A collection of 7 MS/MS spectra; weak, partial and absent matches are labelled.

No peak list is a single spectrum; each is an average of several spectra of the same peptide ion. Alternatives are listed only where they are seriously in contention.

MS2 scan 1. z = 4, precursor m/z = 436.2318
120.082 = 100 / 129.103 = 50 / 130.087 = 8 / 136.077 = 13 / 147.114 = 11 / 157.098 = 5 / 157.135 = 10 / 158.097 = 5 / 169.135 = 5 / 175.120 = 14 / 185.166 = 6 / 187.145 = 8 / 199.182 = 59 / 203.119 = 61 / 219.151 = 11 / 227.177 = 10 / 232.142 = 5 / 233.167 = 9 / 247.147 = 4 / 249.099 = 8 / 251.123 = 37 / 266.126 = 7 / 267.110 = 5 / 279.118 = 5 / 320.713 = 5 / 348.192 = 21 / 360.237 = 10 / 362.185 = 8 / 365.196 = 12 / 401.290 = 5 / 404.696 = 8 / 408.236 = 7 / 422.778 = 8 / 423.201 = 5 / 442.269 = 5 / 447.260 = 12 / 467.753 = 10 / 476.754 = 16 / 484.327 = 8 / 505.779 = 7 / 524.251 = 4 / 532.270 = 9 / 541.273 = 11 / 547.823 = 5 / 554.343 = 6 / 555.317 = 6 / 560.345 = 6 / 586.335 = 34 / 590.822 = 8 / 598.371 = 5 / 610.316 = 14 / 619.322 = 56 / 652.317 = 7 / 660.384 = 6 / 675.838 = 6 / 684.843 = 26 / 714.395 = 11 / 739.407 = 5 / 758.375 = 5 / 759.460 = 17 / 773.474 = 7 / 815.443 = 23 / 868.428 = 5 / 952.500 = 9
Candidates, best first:
- LIFMGVEHTQPEKGR - 99%
Residues the ladder does not order: G5-V6, P11-E12
What each peak is: [(175.120, "y1+"), (232.142, "y2+"), (360.237, "y3+"), (586.335, "y5+"), (714.395, "y6+"), (815.443, "y7+"), (952.500, "y8+"), (476.754, "y8++"), (541.273, "y9++"), (619.322, "y11++"), (684.843, "y12++"), (758.375, "y13++"), (227.177, "b2+"), (467.753, "y8-H2O++"), (532.270, "y9-H2O++"), (610.316, "y11-H2O++"), (675.838, "y12-H2O++"), (199.182, "a2+"), (129.103, "int(GV-CO)"), (157.098, "int(GV)"), (249.099, "int(EH-H2O)"), (251.123, "int(FM-CO)"), (267.110, "int(EH)"), (279.118, "int(FM)"), (423.201, "int(GVEH)"), (120.082, "immonium F")]

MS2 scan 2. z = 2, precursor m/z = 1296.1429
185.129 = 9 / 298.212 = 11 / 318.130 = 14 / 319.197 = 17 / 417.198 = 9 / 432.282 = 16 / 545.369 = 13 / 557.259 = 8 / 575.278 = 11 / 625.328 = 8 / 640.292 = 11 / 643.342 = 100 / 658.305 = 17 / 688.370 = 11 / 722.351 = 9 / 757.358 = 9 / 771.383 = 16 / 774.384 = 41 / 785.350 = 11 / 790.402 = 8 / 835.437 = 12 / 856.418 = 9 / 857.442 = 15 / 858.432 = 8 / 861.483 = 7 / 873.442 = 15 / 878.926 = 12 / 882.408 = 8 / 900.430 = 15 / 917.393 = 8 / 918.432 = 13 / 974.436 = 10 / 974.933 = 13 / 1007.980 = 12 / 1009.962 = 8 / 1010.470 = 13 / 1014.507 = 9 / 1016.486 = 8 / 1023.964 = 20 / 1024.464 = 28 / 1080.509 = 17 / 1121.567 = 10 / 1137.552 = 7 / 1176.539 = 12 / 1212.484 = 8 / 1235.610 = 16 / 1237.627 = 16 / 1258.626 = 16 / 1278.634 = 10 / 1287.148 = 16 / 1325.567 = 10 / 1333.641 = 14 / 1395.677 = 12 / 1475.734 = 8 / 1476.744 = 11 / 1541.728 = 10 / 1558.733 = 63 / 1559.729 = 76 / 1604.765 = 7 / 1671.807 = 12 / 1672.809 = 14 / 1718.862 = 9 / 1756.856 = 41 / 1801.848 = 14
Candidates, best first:
- LALFDQFPYTHHMEC(+57.02)GVLLTAK - 99%
Residues the ladder does not order: L1-A2, F4-D5, P8-T10, M13-E14, C15-G16, T20-K22
What each peak is: [(319.197, "y3+"), (432.282, "y4+"), (545.369, "y5+"), (861.483, "y8+"), (1121.567, "y10+"), (1258.626, "y11+"), (1395.677, "y12+"), (1756.856, "y15+"), (878.926, "y15++"), (1016.486, "y17++"), (185.129, "b2+"), (298.212, "b3+"), (688.370, "b6+"), (835.437, "b7+"), (1333.641, "b11+"), (974.436, "b16++"), (1023.964, "b17++"), (1080.509, "b18++"), (1007.980, "y17-NH3++"), (1287.148, "prec-H2O++"), (974.933, "b16++ isotope"), (1024.464, "b17++ isotope")]

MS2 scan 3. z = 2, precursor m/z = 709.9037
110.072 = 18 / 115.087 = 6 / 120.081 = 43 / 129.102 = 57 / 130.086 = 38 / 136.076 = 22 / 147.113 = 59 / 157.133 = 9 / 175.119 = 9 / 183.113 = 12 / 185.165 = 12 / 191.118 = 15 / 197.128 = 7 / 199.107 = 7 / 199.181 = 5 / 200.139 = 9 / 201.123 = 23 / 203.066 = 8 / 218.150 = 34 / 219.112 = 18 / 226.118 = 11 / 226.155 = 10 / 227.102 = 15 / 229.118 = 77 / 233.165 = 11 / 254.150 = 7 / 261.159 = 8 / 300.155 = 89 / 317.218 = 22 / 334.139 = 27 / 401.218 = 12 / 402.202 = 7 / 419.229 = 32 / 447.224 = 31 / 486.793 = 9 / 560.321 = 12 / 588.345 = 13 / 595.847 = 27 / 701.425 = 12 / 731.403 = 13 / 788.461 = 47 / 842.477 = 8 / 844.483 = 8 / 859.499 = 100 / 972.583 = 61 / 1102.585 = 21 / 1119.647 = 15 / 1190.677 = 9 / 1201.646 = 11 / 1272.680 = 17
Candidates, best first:
- LDAFLASIRDVAK - 99%
Residues the ladder does not order: L1-D2, R9-D10
What each peak is: [(147.113, "y1+"), (218.150, "y2+"), (317.218, "y3+"), (588.345, "y5+"), (701.425, "y6+"), (788.461, "y7+"), (859.499, "y8+"), (972.583, "y9+"), (486.793, "y9++"), (1119.647, "y10+"), (1190.677, "y11+"), (595.847, "y11++"), (229.118, "b2+"), (300.155, "b3+"), (447.224, "b4+"), (1102.585, "b10+"), (1201.646, "b11+"), (129.102, "y1-H2O+"), (130.086, "y1-NH3+"), (200.139, "y2-H2O+"), (842.477, "y8-NH3+"), (201.123, "a2+"), (419.229, "a4+"), (191.118, "int(AF-CO)"), (219.112, "int(AF)"), (233.165, "int(FL-CO)"), (261.159, "int(FL)"), (334.139, "int(DAF)"), (120.081, "immonium F")]

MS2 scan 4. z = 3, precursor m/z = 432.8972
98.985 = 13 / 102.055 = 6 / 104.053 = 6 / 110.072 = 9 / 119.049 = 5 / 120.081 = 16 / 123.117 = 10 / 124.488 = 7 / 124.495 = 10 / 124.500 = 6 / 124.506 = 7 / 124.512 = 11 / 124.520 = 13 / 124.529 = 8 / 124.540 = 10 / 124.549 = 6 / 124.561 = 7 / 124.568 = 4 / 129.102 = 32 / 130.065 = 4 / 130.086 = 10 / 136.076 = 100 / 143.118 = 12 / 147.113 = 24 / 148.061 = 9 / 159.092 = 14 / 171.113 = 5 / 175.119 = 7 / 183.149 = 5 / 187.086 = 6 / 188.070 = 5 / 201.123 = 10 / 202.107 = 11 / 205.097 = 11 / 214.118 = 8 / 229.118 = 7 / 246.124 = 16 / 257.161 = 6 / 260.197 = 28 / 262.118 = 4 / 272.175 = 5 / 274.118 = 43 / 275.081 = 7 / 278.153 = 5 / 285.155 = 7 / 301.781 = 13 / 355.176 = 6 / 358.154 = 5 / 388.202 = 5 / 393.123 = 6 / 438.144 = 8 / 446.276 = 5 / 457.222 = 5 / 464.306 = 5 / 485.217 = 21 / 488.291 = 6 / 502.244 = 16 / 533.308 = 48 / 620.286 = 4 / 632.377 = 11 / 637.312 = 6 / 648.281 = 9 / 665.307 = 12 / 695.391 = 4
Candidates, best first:
- KVC(+57.02)NYVSWIK - 99%
Residues the ladder does not order: K1-C3
What each peak is: [(147.113, "y1+"), (260.197, "y2+"), (446.276, "y3+"), (533.308, "y4+"), (632.377, "y5+"), (388.202, "b3+"), (502.244, "b4+"), (665.307, "b5+"), (129.102, "y1-H2O+"), (130.086, "y1-NH3+"), (485.217, "b4-NH3+"), (648.281, "b5-NH3+"), (637.312, "a5+"), (246.124, "int(SW-CO)"), (274.118, "int(SW)"), (275.081, "int(C(+57.02)N)"), (438.144, "int(C(+57.02)NY)"), (136.076, "immonium Y"), (159.092, "immonium W")]

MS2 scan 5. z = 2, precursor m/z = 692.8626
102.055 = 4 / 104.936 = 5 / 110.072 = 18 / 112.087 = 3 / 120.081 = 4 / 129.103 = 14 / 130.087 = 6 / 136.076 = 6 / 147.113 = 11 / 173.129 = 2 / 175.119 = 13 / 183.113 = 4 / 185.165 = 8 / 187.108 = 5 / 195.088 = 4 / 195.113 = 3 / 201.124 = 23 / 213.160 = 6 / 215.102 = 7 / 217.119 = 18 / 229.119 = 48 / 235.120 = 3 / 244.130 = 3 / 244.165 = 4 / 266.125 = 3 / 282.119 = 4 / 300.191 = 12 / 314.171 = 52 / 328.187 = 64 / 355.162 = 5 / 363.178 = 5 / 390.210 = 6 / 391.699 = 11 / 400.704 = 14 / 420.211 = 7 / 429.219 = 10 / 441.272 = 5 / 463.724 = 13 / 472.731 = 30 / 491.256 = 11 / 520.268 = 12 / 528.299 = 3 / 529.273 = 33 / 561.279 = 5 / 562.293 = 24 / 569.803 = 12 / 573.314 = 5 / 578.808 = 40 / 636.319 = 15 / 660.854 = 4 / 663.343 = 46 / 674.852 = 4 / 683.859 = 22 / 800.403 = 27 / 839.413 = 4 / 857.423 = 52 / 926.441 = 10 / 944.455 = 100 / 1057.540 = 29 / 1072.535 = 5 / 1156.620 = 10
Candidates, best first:
- LDVLSGHTATNTR - 99%
Residues the ladder does not order: N11-T12
What each peak is: [(175.119, "y1+"), (390.210, "y3+"), (491.256, "y4+"), (562.293, "y5+"), (663.343, "y6+"), (800.403, "y7+"), (400.704, "y7++"), (857.423, "y8+"), (429.219, "y8++"), (944.455, "y9+"), (472.731, "y9++"), (1057.540, "y10+"), (529.273, "y10++"), (578.808, "y11++"), (636.319, "y12++"), (229.119, "b2+"), (328.187, "b3+"), (441.272, "b4+"), (528.299, "b5+"), (391.699, "y7-H2O++"), (839.413, "y8-H2O+"), (420.211, "y8-H2O++"), (926.441, "y9-H2O+"), (463.724, "y9-H2O++"), (520.268, "y10-H2O++"), (569.803, "y11-H2O++"), (201.124, "a2+"), (300.191, "a3+"), (683.859, "prec-H2O++"), (185.165, "int(VL-CO)"), (187.108, "int(DV-CO)"), (195.088, "int(GH)"), (213.160, "int(VL)"), (215.102, "int(DV)"), (282.119, "int(SGH)"), (110.072, "immonium H"), (112.087, "immonium R-NH3")]

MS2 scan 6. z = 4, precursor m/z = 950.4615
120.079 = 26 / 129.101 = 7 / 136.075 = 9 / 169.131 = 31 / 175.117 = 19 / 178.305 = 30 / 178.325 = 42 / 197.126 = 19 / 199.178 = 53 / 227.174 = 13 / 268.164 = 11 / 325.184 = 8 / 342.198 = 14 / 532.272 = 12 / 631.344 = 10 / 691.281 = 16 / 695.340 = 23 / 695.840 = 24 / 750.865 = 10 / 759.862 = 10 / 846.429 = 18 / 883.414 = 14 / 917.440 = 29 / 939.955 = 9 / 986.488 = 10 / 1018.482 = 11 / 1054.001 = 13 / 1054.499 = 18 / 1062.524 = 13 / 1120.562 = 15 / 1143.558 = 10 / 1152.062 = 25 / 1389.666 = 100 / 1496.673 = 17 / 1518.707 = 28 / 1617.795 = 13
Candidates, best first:
- LIDYGFHAPTM(+15.99)SFPVAGTLM(+15.99)VEPTESESKVELDR - 90%
Residues the ladder does not order: Y4-A8, P9-F13, P14-V15, G17-M20, P23-E25, S26-K29, E31-D33
What each peak is: [(175.117, "y1+"), (532.272, "y4+"), (631.344, "y5+"), (1062.524, "y9+"), (1389.666, "y12+"), (695.340, "y12++"), (1518.707, "y13+"), (759.862, "y13++"), (1617.795, "y14+"), (1018.482, "y18++"), (1054.001, "y19++"), (1152.062, "y21++"), (227.174, "b2+"), (342.198, "b3+"), (917.440, "b8+"), (1496.673, "b13+"), (750.865, "y13-H2O++"), (986.488, "y18-CH4SO++"), (1143.558, "y21-NH3++"), (199.178, "a2+"), (169.131, "int(PV-CO)"), (197.126, "int(PV)"), (268.164, "int(PVA)"), (325.184, "int(PVAG)"), (120.079, "immonium F"), (136.075, "immonium Y"), (695.840, "y12++ isotope"), (1054.499, "y19++ isotope")]

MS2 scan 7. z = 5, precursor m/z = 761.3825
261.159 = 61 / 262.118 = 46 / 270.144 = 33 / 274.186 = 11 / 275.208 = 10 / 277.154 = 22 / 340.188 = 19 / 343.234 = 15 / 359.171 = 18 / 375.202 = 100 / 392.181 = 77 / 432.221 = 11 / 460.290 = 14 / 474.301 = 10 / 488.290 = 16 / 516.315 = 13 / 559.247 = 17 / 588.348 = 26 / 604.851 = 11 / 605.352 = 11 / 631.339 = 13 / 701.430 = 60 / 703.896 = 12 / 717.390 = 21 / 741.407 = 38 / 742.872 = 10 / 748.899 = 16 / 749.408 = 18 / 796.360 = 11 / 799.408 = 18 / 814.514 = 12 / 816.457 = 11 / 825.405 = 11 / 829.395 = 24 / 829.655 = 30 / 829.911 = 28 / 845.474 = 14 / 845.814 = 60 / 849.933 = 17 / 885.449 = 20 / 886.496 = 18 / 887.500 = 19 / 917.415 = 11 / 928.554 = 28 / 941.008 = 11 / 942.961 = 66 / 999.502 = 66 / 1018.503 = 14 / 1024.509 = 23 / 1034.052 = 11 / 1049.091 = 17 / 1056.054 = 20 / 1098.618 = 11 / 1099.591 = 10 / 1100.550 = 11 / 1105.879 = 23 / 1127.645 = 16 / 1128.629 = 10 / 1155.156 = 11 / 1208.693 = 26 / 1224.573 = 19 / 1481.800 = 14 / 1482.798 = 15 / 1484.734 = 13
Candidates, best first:
- LFNLPFNMN(+0.98)TFHQMWGVKDPQEAQNIINAQKK - 50%
- LFNLPFN(+0.98)MNTFHQMWGVKDPQEAQNIINAQKK - 40%
What each peak is, taking the likeliest candidate: [(275.208, "y2+"), (474.301, "y4+"), (588.348, "y5+"), (701.430, "y6+"), (814.514, "y7+"), (928.554, "y8+"), (1127.645, "y10+"), (1481.800, "y13+"), (741.407, "y13++"), (941.008, "y17++"), (1034.052, "y18++"), (1099.591, "y19++"), (1024.509, "y26+++"), (1105.879, "y28+++"), (261.159, "b2+"), (375.202, "b3+"), (488.290, "b4+"), (460.290, "a4+"), (359.171, "int(PFN)"), (1128.629, "y10+ isotope"), (1482.798, "y13+ isotope")]

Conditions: The sample was obtained from Escherichia coli. Dissociation method: HCD.